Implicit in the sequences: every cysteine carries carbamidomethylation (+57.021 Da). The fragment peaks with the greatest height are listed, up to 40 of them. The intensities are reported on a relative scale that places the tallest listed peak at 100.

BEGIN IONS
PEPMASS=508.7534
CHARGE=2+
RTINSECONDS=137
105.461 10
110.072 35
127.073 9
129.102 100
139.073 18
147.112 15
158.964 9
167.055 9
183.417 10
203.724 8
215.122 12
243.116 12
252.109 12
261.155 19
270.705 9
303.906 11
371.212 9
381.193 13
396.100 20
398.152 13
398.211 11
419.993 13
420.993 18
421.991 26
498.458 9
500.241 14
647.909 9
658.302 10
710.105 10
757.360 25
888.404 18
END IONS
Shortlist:
1) KMVMEHNK (prob. 99%)
Monoisotopic mass: 1015.4943 Da | Bond coverage: 6 of 7 | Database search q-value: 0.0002 | Neutral mass: 1015.492 Da
Explained peaks:
110.07: immonium H
129.10: y1-H2O
147.11: y1
243.12: b2-NH3
261.16: y2
381.19: y3-NH3
398.21: y3
500.24: prec-NH3++
658.30: y5
757.36: y6
888.40: y7

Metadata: The sample is from Salmo salar. The digestion used trypsin. Instrument and fragmentation method: Q Exactive, HCD.